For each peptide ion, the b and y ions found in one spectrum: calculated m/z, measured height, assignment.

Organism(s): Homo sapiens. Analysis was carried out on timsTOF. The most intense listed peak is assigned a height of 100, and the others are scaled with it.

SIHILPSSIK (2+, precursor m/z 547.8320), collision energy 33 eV
260.1969;38 <y2>
338.1823;53 <b3>
347.2289;24 <y3>
434.2609;23 <y4>
451.2664;100 <b4>
531.3137;34 <y5>
564.3504;38 <b5>
644.3978;97 <y6>
748.4352;8 <b7>
757.4818;25 <y7>
835.4672;24 <b8>
894.5407;28 <y8>
948.5513;12 <b9>

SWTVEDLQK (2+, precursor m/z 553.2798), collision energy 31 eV
274.1186;52 <b2>
275.1714;40 <y2>
375.1663;65 <b3>
388.2554;57 <y3>
503.2824;32 <y4>
603.2773;37 <b5>
632.3250;48 <y5>
731.3934;91 <y6>
832.4411;100 <y7>
959.4469;21 <b8>

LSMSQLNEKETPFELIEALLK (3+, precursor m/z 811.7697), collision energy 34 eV
332.1638;17 <b3>
373.2809;22 <y3>
400.2680;45 <y7++>
419.1959;30 <b4>
444.3181;36 <y4>
516.2631;31 <b9++>
547.2545;22 <b5>
573.3607;20 <y5>
580.7844;43 <b10++>
586.8499;100 <y10++>
631.3083;77 <b11++>
637.3737;53 <y11++>
660.3385;22 <b6>
679.8347;30 <b12++>
686.4447;46 <y6>
753.3689;55 <b13++>
765.9425;52 <y13++>
774.3815;30 <b7>
799.5287;27 <y7>
817.8901;63 <b14++>
830.4638;47 <y14++>
874.4322;20 <b15++>
887.4853;36 <y15++>
903.4241;29 <b8>
928.5714;19 <y8>
944.0273;39 <y16++>
995.4955;41 <b17++>
1008.0566;56 <y17++>
1031.5190;17 <b9>
1051.5726;49 <y18++>
1075.6398;24 <y9>
1087.5562;36 <b19++>
1117.0929;44 <y19++>
1160.5616;23 <b10>
1160.6089;50 <y20++>
1172.6925;22 <y10>
1261.6093;28 <b11>
1273.7402;14 <y11>

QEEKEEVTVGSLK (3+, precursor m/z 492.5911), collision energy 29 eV
258.1085;17 <b2>
260.1969;13 <y2>
302.6869;23 <y6++>
347.2289;11 <y3>
387.1510;12 <b3>
404.2504;70 <y4>
481.2637;5 <y9++>
487.2273;9 <b8++>
503.3188;19 <y5>
515.2460;9 <b4>
545.3112;9 <y10++>
604.3665;100 <y6>
609.8325;16 <y11++>
644.2886;15 <b5>
665.3303;14 <b12++>
674.3538;15 <y12++>
703.4349;19 <y7>
773.3312;8 <b6>
832.4775;10 <y8>
961.5201;4 <y9>
973.4473;9 <b8>
1216.5692;15 <b11>

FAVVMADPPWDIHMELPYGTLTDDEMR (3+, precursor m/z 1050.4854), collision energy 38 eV
417.2496;78 <b4>
548.2901;50 <b5>
619.3272;82 <b6>
649.2901;87 <y11++>
734.3542;54 <b7>
766.3036;59 <y6>
870.3997;30 <b15++>
980.4354;74 <y8>
1136.0343;24 <b20++>
1160.0247;37 <y19++>
1208.5510;100 <y20++>
1266.0645;36 <y21++>
1367.1033;61 <y23++>
1410.6570;30 <y12>
1416.6376;31 <y24++>
1466.1718;28 <y25++>

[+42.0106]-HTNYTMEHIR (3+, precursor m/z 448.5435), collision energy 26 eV
281.1244;32 <b2>
288.2030;34 <y2>
343.1761;52 <y5++>
393.7000;37 <y6++>
395.1674;18 <b3>
425.2619;40 <y3>
460.1844;39 <b7++>
475.2317;41 <y7++>
528.7138;28 <b8++>
532.2531;34 <y8++>
554.3045;66 <y4>
558.2307;96 <b4>
582.7770;49 <y9++>
585.2559;28 <b9++>
659.2784;45 <b5>
685.3450;100 <y5>
786.3927;36 <y6>
790.3188;12 <b6>
919.3615;12 <b7>
949.4560;18 <y7>
1063.4989;17 <y8>

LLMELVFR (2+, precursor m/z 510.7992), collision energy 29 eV
227.1754;59 <b2>
358.2159;22 <b3>
421.2558;36 <y3>
487.2585;36 <b4>
534.3398;38 <y4>
663.3824;53 <y5>
794.4229;100 <y6>
907.5070;30 <y7>

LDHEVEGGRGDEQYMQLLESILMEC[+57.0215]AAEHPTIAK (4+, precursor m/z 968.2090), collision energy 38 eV
333.7003;44 <y6++>
366.1772;47 <b3>
495.2198;87 <b4>
529.3344;35 <y5>
594.2882;69 <b5>
613.7953;56 <y11++>
666.3933;52 <y6>
679.3156;20 <y12++>
711.8159;80 <b13++>
723.3308;35 <b6>
780.3522;48 <b7>
792.3997;33 <y14++>
793.3475;48 <b14++>
795.4359;40 <y7>
835.9156;53 <y15++>
866.4730;58 <y8>
900.4370;35 <y16++>
922.8970;58 <b16++>
937.5101;53 <y9>
956.9790;100 <y17++>
979.4391;38 <b17++>
1013.5210;56 <y18++>
1077.5503;58 <y19++>
1097.5408;26 <y10>
1100.5024;65 <b19++>
1144.0184;65 <b20++>
1226.5834;73 <y11>
1257.1025;59 <b22++>
1357.6239;23 <y12>
1467.1593;78 <b25++>
1585.6877;29 <b14>

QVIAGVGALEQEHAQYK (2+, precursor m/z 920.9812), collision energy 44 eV
341.2183;62 <b3>
469.2769;100 <b5>
568.3453;58 <b6>
775.3734;45 <y6>
1195.6317;67 <b12>
1332.6907;43 <b13>
1500.7441;65 <y14>

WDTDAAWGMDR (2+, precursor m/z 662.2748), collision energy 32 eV
290.1459;41 <y2>
302.1135;60 <b2>
478.2079;100 <y4>
589.2253;19 <b5>
660.2624;47 <b6>
664.2872;78 <y5>
735.3243;40 <y6>
806.3614;29 <y7>
921.3883;37 <y8>
1022.4360;49 <y9>
1034.4037;25 <b9>
1137.4629;71 <y10>

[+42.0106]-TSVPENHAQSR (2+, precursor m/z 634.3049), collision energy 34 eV
330.1660;40 <b3>
461.2467;65 <y4>
598.3056;100 <y5>
670.3043;37 <b6>
878.4003;25 <b8>
938.4438;83 <y8>
1093.4908;27 <b10>
1124.5443;32 <y10>

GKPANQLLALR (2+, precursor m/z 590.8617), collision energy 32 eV
288.2030;62 <y2>
359.2401;15 <y3>
468.2565;49 <b5>
472.3242;46 <y4>
585.4083;36 <y5>
596.3151;40 <b6>
709.3992;16 <b7>
713.4669;87 <y6>
822.4832;50 <b8>
827.5098;37 <y7>
898.5469;94 <y8>
995.5997;100 <y9>

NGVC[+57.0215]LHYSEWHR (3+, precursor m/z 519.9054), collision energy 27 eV
312.1779;41 <y2>
439.2012;17 <y6++>
498.2572;26 <y3>
507.7307;65 <y7++>
564.2727;15 <y8++>
627.2997;27 <y4>
644.2880;100 <y9++>
681.3137;24 <b6>
693.8222;20 <y10++>
714.3318;22 <y5>
722.3329;30 <y11++>
877.3951;48 <y6>
931.4091;19 <b8>
1014.4540;11 <y7>